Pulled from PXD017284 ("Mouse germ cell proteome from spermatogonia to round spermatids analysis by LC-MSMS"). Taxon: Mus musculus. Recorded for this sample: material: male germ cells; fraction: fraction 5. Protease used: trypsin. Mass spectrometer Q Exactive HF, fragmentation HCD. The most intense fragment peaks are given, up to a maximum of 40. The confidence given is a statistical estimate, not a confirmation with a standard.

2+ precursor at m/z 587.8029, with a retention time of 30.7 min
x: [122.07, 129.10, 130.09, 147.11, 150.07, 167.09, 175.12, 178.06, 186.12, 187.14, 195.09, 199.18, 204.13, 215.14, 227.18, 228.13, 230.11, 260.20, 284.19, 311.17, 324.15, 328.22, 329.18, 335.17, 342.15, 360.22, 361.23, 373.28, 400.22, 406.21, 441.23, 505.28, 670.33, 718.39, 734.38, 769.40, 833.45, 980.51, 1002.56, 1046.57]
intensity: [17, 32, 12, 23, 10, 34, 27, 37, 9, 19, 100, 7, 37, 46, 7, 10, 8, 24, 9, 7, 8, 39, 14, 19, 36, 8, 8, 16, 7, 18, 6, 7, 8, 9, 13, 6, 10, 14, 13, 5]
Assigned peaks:
y1	147.11
y2	204.13
y3	335.17
y4	406.21
y5	505.28
y7	734.38
y8	833.45
y9	980.51
b2	195.09
b3	342.15
b4	441.23
b6	670.33
b7	769.40
y1-H2O	129.10
y1-NH3	130.09
y2-H2O	186.12
b3-H2O	324.15
a2	167.09
int QV	228.13
int TQ	230.11
int VTQ-H2O	311.17
int VTQ	329.18
int TQVA	400.22
Hits:
* GHFVTQVAMGK [99%]
Formula: C52H83N15O14S; Precursor error: -4.4 ppm; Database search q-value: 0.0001; From protein: E3 ubiquitin-protein ligase MYCBP2 (Mycbp2, Q7TPH6); Protein positions: 680-690; Species: Mus musculus; Precursor neutral mass: 1173.591 Da